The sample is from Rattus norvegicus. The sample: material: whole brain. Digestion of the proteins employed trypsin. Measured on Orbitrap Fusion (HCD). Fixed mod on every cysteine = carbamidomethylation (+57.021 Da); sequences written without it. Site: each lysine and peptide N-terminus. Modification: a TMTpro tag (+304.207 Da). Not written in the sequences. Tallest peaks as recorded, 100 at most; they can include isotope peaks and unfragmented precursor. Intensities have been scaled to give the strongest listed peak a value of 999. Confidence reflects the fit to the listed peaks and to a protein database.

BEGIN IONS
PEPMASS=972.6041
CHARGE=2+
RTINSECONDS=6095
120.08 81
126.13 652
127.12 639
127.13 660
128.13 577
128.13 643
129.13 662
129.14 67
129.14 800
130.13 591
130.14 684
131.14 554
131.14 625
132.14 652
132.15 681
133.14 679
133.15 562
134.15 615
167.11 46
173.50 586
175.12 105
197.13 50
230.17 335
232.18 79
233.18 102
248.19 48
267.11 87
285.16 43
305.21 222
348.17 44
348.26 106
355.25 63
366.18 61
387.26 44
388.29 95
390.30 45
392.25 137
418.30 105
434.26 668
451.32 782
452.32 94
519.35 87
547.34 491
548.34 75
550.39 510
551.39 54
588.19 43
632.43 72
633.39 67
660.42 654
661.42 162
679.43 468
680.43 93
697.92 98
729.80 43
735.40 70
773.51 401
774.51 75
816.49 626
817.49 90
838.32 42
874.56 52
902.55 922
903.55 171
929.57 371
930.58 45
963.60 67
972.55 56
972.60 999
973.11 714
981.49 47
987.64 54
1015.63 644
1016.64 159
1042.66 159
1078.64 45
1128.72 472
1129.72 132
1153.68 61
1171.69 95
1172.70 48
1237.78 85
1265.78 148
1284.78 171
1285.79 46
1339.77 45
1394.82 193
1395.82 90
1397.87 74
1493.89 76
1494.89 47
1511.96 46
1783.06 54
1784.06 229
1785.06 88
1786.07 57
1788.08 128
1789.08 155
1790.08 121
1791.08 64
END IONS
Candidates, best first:
#1 ELLLEILHEVK (99%)
Chemical formula: C78[13C]14H156N16[15N]4O24 | Cleavages seen: 10 of 10 | From protein: ERO1-like protein alpha (Ero1a, Q8R4A1) | Location: 338-348 | Species: Rattus norvegicus | Precursor neutral mass: 1943.194 Da | Order not shown by the fragments: none
Annotation:
126.13,reporter
127.12,reporter
127.13,reporter
128.13,reporter
128.13,reporter
129.13,reporter
129.14,reporter
129.14,reporter
130.13,reporter
130.14,reporter
131.14,reporter
131.14,reporter
132.14,reporter
132.15,reporter
133.14,reporter
133.15,reporter
134.15,reporter
267.11,internal HE
305.21,tag ion
348.17,internal HEV-H2O
366.18,internal HEV
434.26,b1
451.32,y1
452.32,y1 iso1
519.35,a2
547.34,b2
548.34,b2 iso1
550.39,y2
551.39,y2 iso1
632.43,a3
633.39,b8 2+
660.42,b3
661.42,y3-H2O
679.43,y3
680.43,y3 iso1
697.92,b9 2+
773.51,b4
774.51,b4 iso1
816.49,y4
817.49,y4 iso1
874.56,a5
902.55,b5
903.55,b5 iso1
929.57,y5
930.58,y5 iso1
963.60,precursor-H2O 2+
972.60,precursor 2+
973.11,precursor 2+ iso1
987.64,a6
1015.63,b6
1016.64,b6 iso1
1042.66,y6
1128.72,b7
1129.72,b7 iso1
1153.68,y7-H2O
1171.69,y7
1172.70,y7 iso1
1237.78,a8
1265.78,b8
1284.78,y8
1285.79,y8 iso1
1394.82,b9
1395.82,b9 iso1
1397.87,y9
1493.89,b10
1494.89,b10 iso1